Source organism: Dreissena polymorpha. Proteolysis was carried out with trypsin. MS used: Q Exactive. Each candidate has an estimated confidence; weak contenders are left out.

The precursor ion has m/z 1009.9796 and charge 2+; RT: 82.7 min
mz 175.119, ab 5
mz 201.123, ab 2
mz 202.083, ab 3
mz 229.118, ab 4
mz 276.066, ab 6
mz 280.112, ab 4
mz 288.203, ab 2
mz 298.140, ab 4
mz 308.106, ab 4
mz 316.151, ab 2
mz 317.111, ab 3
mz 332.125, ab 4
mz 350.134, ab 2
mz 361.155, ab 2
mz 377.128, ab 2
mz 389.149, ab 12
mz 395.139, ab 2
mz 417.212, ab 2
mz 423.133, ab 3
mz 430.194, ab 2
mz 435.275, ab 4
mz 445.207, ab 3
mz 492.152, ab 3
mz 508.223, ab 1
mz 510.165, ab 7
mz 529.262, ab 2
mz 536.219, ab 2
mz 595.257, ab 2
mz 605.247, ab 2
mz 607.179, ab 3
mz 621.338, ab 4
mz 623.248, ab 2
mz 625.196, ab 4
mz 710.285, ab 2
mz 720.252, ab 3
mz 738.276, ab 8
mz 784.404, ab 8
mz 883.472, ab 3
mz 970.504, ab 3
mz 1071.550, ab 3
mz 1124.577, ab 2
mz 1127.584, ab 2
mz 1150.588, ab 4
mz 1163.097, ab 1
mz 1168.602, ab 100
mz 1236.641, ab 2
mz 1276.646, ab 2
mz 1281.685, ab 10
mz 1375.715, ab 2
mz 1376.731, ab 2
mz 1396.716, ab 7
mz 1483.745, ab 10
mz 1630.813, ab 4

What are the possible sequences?
IDC(cam)FSDIPTSVYGEFLR, secure, 99%

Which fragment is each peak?
175.119: y1
288.203: y2
435.275: y3
621.338: y5
784.404: y6
883.472: y7
970.504: y8
1071.550: y9
1168.602: y10
1281.685: y11
1396.716: y12
1483.745: y13
1630.813: y14
229.118: b2
389.149: b3
536.219: b4
623.248: b5
738.276: b6
1150.588: y10-H2O
605.247: b5-H2O
201.123: a2
361.155: a3
508.223: a4
595.257: a5
710.285: a6
276.066: internal DC(cam)
280.112: internal C(cam)F-CO
298.140: internal SDI-H2O
308.106: internal C(cam)F
316.151: internal SDI
332.125: internal FSD-H2O
350.134: internal FSD
377.128: internal C(cam)FS-H2O
395.139: internal C(cam)FS
423.133: internal DC(cam)F
510.165: internal DC(cam)FS

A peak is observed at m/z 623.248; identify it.
What appears at m/z 623.248 is b5, namely the first 5 residues (IDCFS), charge 1+.

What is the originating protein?
Nucleolar protein 56 (DPMN_168281, A0A9D4IVS5), residues 385 to 401 (not unique: other genes encoding it, 1).